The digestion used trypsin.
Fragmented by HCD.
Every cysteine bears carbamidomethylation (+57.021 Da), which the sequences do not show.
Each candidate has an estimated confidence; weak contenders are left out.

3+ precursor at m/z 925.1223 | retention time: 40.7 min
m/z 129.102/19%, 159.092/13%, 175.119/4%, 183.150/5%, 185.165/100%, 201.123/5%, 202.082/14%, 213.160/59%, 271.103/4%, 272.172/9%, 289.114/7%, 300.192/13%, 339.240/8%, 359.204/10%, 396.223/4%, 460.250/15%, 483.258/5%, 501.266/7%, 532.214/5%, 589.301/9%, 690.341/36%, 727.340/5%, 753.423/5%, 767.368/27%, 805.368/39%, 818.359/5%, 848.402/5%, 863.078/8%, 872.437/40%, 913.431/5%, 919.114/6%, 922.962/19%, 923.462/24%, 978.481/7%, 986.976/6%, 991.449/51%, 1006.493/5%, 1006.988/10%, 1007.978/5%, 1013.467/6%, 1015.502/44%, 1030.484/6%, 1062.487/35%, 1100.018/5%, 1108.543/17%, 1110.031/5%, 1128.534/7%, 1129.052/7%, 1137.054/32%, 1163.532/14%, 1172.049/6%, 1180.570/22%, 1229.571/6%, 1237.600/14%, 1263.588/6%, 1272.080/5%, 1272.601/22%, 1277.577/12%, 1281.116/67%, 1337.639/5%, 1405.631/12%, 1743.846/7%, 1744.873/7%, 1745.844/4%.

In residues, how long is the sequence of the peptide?
Residues: 25.

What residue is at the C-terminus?
R = arginine.

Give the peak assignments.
[(175.119, "y_1 +R"), (272.172, "y_2 +P"), (359.204, "y_3 +S"), (460.250, "y_4 +T"), (589.301, "y_5 +E"), (690.341, "y_6 +T"), (805.368, "y_7 +D"), (991.449, "y_8 +W"), (1062.487, "y_9 +A"), (1163.532, "y_10 +T"), (1277.577, "y_11 +N"), (1405.631, "y_12 +Q"), (767.368, "y_13^2 +K"), (1743.846, "y_15 +PI"), (872.437, "y_15^2"), (922.962, "y_16^2 +T"), (1015.502, "y_18^2 +GQ"), (1108.543, "y_19^2 +W"), (1137.054, "y_20^2 +G"), (1180.570, "y_21^2 +S"), (1237.600, "y_22^2 +N"), (1281.116, "y_23^2 +S"), (1337.639, "y_24^2 +L"), (213.160, "b_2 +VL"), (300.192, "b_3 +S"), (501.266, "b_5 +NS"), (1030.484, "b_10"), (978.481, "y_17-NH3^2"), (1006.493, "y_18-H2O^2"), (1006.988, "y_18-NH3^2"), (1100.018, "y_19-NH3^2"), (1128.534, "y_20-NH3^2"), (1172.049, "y_21-NH3^2"), (1272.601, "y_23-NH3^2"), (396.223, "b_4-H2O"), (483.258, "b_5-H2O"), (727.340, "b_7-NH3"), (1013.467, "b_10-NH3"), (185.165, "a_2"), (919.114, "p-H2O^3"), (201.123, "LS internal"), (202.082, "SN internal"), (271.103, "SNS-H2O internal"), (289.114, "SNS internal"), (339.240, "PIK internal"), (159.092, "imm(W)"), (923.462, "y_16^2 iso1")]

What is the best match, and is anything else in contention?
VLSNSGWGQTPIKQNTAWDTETSPR
How sure: very high, 99%

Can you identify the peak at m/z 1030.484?
m/z 1030.484 represents b_10, namely the first 10 residues (VLSNSGWGQT), charge 1+.